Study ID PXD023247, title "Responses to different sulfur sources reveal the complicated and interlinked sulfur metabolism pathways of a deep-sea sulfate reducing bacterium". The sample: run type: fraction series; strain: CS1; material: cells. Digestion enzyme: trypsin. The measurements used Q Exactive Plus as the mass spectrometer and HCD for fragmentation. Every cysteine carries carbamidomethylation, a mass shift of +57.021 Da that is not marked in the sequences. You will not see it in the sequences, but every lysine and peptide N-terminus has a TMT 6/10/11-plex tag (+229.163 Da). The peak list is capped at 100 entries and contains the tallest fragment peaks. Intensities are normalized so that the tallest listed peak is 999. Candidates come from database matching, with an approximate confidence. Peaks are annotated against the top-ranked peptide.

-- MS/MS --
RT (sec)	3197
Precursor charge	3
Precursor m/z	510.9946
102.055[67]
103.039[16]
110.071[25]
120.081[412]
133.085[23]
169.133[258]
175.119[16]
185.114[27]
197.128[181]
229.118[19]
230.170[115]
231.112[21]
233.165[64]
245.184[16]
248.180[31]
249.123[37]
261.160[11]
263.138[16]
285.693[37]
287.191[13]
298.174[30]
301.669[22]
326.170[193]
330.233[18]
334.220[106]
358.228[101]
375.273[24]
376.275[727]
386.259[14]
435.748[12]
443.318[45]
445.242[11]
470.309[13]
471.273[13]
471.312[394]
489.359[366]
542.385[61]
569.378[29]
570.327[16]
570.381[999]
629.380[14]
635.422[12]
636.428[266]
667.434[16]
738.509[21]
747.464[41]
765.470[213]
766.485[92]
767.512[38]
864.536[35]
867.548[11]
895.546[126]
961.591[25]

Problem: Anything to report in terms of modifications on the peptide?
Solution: No, none.

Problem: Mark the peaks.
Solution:
376.275: y1+ +K
489.359: y2+ +L
245.184: y2++
636.428: y3+ +F
765.470: y4+ +E
864.536: y5+ +V
961.591: y6+ +P
287.191: b1+ +G
358.228: b2+ +A
471.312: b3+ +I
570.381: b4+ +V
667.434: b5+ +P
895.546: b7+ +VE
747.464: y4-H2O+
330.233: a2+
443.318: a3+
542.385: a4+
867.548: a7+
169.133: int(VP-CO)
197.128: int(VP)
229.118: int(VE)
233.165: int(FL-CO)
261.160: int(FL)
326.170: int(PVE)
102.055: Imm-E
120.081: Imm-F
230.170: tag ion

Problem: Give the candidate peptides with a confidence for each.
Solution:
1) GAIVPVEFLK, 0.99